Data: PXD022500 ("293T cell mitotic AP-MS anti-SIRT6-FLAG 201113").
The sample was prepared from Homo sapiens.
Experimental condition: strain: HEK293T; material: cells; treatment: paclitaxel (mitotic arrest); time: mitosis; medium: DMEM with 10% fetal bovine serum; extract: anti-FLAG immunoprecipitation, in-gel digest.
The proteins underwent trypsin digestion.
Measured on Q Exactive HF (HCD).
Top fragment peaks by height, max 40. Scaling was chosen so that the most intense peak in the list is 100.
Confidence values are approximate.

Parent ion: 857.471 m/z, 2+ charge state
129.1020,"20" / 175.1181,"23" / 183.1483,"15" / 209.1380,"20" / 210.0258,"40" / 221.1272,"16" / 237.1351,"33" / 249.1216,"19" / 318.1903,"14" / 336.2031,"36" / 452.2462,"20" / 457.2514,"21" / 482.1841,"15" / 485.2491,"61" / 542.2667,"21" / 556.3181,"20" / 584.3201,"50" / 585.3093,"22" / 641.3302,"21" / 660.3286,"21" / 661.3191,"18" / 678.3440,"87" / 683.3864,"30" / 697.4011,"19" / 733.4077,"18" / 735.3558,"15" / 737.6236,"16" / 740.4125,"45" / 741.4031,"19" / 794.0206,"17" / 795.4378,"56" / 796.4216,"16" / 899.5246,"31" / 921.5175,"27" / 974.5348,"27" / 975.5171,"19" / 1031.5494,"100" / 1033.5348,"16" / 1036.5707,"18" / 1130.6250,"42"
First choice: TFVHVVPAK[Carbamidomethyl]PEGTFK, probability 40%; alternatively something unlisted, probability 60%
Interpreted peaks: y4 = 452.2462, y6 +PE = 678.3440, y9 +PAK[Carbamidomethyl] = 1031.5494, y10 +V = 1130.6250, y13²⁺ +VHV = 733.4077, b2 +TF = 249.1216, b4 +VH = 485.2491, b5 +V = 584.3201, b6 +V = 683.3864, y1-H2O = 129.1020, y6-H2O = 660.3286, y6-NH3 = 661.3191, a2 = 221.1272, a4 = 457.2514, int(VH-CO) = 209.1380, int(VH) = 237.1351, int(VHV) = 336.2031